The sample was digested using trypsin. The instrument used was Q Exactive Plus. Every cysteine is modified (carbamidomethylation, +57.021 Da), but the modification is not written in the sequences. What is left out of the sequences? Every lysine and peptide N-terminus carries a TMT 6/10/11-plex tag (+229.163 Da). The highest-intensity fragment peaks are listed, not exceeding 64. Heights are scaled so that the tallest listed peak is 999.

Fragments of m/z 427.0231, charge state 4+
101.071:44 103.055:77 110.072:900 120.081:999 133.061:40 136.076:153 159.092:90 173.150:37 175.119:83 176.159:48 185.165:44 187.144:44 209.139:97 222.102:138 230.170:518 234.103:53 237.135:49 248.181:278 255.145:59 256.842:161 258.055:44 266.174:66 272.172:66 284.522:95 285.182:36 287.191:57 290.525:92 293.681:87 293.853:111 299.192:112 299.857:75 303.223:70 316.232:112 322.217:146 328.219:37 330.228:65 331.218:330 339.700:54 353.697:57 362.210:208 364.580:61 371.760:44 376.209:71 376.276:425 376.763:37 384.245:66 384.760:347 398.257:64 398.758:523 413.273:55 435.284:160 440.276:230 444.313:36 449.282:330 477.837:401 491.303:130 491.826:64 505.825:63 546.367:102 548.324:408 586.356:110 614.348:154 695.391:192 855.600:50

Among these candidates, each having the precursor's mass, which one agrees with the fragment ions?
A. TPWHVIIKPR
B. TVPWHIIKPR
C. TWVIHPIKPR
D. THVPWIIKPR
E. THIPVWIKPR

A, sequence TPWHVIIKPR. b and y ions matched to peaks: 10 for A, 6 for B, 5 for C, 7 for D and 6 for E.

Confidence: 99%
Fragment ions: 110.072 immonium H, 159.092 immonium W, 175.119 y_1, 230.170 cleaved tag, 255.145 y_2-NH3, 272.172 y_2, 303.223 a_1, 331.218 b_1, 364.580 y_7³⁺, 371.760 y_4²⁺, 376.209 b_4²⁺, 477.837 y_6²⁺, 546.367 y_7²⁺, 586.356 a_3, 614.348 b_3, 855.600 y_5